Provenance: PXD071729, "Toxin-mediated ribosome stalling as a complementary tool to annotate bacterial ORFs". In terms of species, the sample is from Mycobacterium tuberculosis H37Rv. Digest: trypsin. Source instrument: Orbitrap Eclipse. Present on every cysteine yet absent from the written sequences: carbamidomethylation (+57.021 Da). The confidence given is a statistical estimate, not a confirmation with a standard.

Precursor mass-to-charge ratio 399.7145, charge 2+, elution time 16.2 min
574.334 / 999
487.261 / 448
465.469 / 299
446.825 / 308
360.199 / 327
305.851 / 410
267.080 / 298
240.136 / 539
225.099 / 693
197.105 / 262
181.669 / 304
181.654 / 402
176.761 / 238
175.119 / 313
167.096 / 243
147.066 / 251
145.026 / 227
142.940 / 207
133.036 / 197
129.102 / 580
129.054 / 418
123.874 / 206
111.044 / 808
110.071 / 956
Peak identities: 175.119 = y1+ +R, 360.199 = y3+ +AN, 574.334 = y5+ +TL, 225.099 = b2+ +SH, 197.105 = a2+, 110.071 = Imm-H
What it could be:
  SHTLANR, likely, 80%
Observed mass: 797.414 Da